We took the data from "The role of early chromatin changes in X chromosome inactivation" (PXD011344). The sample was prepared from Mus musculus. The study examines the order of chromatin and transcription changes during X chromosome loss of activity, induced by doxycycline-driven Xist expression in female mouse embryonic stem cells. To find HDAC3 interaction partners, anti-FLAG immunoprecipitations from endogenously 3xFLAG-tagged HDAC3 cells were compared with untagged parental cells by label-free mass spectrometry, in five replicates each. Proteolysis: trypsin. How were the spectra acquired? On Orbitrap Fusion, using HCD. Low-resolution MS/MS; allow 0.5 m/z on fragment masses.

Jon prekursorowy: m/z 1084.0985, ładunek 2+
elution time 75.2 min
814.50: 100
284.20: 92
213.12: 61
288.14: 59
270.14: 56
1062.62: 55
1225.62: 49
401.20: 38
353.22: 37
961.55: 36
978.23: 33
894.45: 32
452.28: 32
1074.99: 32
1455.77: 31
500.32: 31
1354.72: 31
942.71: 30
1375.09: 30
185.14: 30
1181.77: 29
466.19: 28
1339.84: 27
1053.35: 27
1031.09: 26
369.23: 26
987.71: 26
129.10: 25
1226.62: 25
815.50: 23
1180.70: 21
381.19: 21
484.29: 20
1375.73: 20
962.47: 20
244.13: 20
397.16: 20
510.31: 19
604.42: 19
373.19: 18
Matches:
1. VLALSVETEYTFPLTEKVK	99%
Modifications: none
Mass error: +0.0 ppm
Intensity explained: 58%
Bond coverage: 11 of 18
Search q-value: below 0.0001
Protein's organism: Mus musculus
Fragment annotation:
mz,ion
129.10,y1-H2O
185.14,a2
213.12,b2
284.20,b3
369.23,a4
397.16,b4
466.19,b5-H2O
484.29,b5
604.42,y5
814.50,y7
815.50,y7 isotope
942.71,y16^2
961.55,y8
962.47,y8 isotope
978.23,y17^2
1062.62,y9
1074.99,parent-H2O^2
1225.62,y10
1226.62,y10 isotope
1354.72,y11
1455.77,y12